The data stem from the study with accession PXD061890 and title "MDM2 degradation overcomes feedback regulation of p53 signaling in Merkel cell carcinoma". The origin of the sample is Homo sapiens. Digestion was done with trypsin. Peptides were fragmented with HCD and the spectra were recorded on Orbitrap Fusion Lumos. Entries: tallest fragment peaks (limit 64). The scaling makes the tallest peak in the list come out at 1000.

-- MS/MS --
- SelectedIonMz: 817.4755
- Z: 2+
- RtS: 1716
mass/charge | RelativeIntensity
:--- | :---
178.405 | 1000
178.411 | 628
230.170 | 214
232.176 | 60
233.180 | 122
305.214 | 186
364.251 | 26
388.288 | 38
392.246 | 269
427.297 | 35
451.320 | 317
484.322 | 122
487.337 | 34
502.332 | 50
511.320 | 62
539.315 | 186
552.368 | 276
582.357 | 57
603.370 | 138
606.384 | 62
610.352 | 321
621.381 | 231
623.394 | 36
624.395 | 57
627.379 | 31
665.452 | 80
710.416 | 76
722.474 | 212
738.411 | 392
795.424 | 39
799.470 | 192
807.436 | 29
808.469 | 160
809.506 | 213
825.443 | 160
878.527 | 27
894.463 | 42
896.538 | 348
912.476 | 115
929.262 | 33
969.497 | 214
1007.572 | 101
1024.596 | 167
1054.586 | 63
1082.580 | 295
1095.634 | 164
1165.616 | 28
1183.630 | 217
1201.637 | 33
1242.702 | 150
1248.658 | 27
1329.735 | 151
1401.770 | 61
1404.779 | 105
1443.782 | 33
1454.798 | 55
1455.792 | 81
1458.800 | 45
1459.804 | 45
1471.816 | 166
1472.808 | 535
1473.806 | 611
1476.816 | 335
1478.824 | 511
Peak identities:
451.32	y1+ +K[TMTpro]
552.37	y2+ +T
665.45	y3+ +L
722.47	y4+ +G
809.51	y5+ +S
896.54	y6+ +S
1024.60	y7+ +Q
1095.63	y8+ +A
1242.70	y9+ +F
392.25	b1+ +[TMTpro]-S
539.32	b2+ +F
610.35	b3+ +A
738.41	b4+ +Q
825.44	b5+ +S
912.48	b6+ +S
969.50	b7+ +G
1082.58	b8+ +L
1183.63	b9+ +T
878.53	y6-H2O+
1007.57	y7-NH3+
807.44	b5-H2O+
894.46	b6-H2O+
1165.62	b9-H2O+
364.25	a1+
511.32	a2+
582.36	a3+
710.42	a4+
1054.59	a8+
808.47	prec-H2O++
305.21	tag ion
Candidate: [TMTpro]-SFAQSSGLTK[TMTpro] 0.99
Precursor error: +2.0 ppm
Bonds covered: 9 of 9
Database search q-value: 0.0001
From protein: Zinc finger protein with KRAB and SCAN domains 4 (ZKSCAN4, Q969J2)
Protein positions: 328-337
Species: Homo sapiens
Order not shown by the fragments: none